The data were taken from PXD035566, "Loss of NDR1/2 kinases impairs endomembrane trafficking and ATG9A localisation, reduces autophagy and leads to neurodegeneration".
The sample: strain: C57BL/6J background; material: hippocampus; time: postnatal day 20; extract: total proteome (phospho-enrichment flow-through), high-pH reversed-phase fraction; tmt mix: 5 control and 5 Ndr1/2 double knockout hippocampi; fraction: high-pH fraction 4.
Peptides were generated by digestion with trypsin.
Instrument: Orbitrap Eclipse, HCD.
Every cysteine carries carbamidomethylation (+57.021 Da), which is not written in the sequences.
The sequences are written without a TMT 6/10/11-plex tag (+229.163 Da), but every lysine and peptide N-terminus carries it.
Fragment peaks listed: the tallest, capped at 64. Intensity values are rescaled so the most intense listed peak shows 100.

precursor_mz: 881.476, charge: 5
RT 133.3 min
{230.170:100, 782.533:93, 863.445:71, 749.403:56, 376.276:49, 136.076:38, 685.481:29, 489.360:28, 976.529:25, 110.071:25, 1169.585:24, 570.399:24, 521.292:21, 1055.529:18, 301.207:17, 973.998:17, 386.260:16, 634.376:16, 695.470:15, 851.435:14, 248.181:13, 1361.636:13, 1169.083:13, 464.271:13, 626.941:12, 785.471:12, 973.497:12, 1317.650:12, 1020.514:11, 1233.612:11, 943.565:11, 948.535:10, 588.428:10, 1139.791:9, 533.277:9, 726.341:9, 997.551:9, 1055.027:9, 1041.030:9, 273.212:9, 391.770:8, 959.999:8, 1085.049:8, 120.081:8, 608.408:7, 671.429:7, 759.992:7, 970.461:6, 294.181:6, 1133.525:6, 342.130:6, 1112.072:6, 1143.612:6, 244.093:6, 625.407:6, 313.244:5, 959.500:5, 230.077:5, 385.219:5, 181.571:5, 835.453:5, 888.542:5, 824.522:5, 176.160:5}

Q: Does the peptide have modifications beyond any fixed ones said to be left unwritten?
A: The answer is no.

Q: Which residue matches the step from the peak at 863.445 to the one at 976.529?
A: The separation is 113.084, consistent with leucine or isoleucine (L/I) at residue mass 113.084.

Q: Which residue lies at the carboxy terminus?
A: Lysine [K].

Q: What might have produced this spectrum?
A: {"AYGLDNIPEDLRDPFYIDQYEQEHIKPPVIK": "99%"}

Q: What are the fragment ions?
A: 376.276 = y1, 489.360 = y2, 588.428 = y3, 685.481 = y4, 782.533 = y5, 391.770 = y5^2+, 1139.791 = y6, 570.399 = y6^2+, 626.941 = y7^2+, 695.470 = y8^2+, 759.992 = y9^2+, 888.542 = y11^2+, 301.207 = b1, 464.271 = b2, 521.292 = b3, 634.376 = b4, 749.403 = b5, 863.445 = b6, 976.529 = b7, 1317.650 = b10, 851.435 = b13^2+, 973.497 = b15^2+, 1055.027 = b16^2+, 1169.083 = b18^2+, 959.500 = b7-NH3, 273.212 = a1, 835.453 = a6, 948.535 = a7, 230.077 = internal-DN, 244.093 = internal-DQ, 294.181 = internal-PPV, 342.130 = internal-PED, 385.219 = internal-DLR, 608.408 = internal-HIK, 726.341 = internal-PEDLRD, 110.071 = immonium H, 120.081 = immonium F, 136.076 = immonium Y, 230.170 = cleaved tag, 973.998 = b15^2+ isotope, 1055.529 = b16^2+ isotope, 1169.585 = b18^2+ isotope

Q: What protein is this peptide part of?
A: Calmodulin-regulated spectrin-associated protein 1 (Camsap1, A2AHC3), residues 49 to 79.

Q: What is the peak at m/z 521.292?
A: That peak, m/z 521.292, is b3: the first 3 residues (AYG), charge 1+.

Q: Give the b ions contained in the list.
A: b1, b2, b3, b4, b5, b6, b7, b10, b13, b15, b16 and b18.